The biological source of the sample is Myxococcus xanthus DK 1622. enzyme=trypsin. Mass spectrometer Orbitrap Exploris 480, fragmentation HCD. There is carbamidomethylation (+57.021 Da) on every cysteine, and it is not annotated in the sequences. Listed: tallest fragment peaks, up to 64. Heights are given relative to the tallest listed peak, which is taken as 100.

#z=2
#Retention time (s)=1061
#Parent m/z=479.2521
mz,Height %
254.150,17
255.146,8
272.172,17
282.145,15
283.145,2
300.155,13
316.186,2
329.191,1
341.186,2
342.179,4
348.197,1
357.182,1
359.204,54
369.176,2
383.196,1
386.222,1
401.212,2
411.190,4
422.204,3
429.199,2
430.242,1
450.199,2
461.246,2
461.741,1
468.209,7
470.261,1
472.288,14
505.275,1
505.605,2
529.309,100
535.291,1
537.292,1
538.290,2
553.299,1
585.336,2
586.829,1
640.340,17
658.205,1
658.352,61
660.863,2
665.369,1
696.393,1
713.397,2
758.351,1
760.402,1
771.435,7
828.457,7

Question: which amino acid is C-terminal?
That is arginine (R).

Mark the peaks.
272.172	y_2 +PR
359.204	y_3 +S
472.288	y_4 +I
529.309	y_5 +G
658.352	y_6 +E
771.435	y_7 +L
386.222	y_7²⁺
828.457	y_8 +G
300.155	b_3 +EGL
429.199	b_4 +E
255.146	y_2-NH3
342.179	y_3-NH3
640.340	y_6-H2O
282.145	b_3-H2O
411.190	b_4-H2O
468.209	b_5-H2O

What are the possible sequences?
1. EGLEGISPR (confidence 99%)